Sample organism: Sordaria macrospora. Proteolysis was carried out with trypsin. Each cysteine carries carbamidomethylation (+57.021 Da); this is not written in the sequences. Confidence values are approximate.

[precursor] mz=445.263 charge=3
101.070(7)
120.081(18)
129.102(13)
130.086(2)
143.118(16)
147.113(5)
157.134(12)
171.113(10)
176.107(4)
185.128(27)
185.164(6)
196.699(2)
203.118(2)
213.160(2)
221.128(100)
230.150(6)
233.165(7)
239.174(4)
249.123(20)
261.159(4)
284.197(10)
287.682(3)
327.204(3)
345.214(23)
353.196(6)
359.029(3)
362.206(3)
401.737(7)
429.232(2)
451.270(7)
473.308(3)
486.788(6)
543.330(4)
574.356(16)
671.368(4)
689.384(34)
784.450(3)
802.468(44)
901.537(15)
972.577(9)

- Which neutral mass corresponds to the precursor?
  In daltons, 1332.767, from (m/z − 1.00728) × 3.

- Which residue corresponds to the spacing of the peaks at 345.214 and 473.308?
  Gap 128.094: lysine (K), residue mass 128.095.

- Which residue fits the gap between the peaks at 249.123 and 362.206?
  The match is leucine or isoleucine (L/I): gap 113.083, residue mass 113.084.

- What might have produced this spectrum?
  TFLAVLDTKPTK
Confidence: confident, 99%
Next best: -

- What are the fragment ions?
  - Imm-F, 120.081
- y1-H2O, 129.102
- y1-NH3, 130.086
- internal AV-CO, 143.118
- y1, 147.113
- internal LA-CO, 157.134
- internal AV, 171.113
- internal LA, 185.128
- internal VL-CO, 185.164
- internal VL, 213.160
- a2, 221.128
- y2-H2O, 230.150
- internal FL-CO, 233.165
- b2, 249.123
- internal FL, 261.159
- internal LAV, 284.197
- y5++, 287.682
- y3-H2O, 327.204
- y3, 345.214
- b3, 362.206
- y7++, 401.737
- internal VLDT, 429.232
- y8++, 451.270
- y4, 473.308
- y9++, 486.788
- y10++, 543.330
- y5, 574.356
- y6-H2O, 671.368
- y6, 689.384
- y7-H2O, 784.450
- y7, 802.468
- y8, 901.537
- y9, 972.577

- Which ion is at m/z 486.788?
  The signal at m/z 486.788 corresponds to y9++, namely the last 9 residues (AVLDTKPTK), charge 2+.

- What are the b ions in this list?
  b2 and b3.

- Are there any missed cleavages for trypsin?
  The peptide contains none.

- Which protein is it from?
  Ubiquitin-like domain-containing protein (SMACR_02336, A0A8S8ZYD1), residues 10 to 21.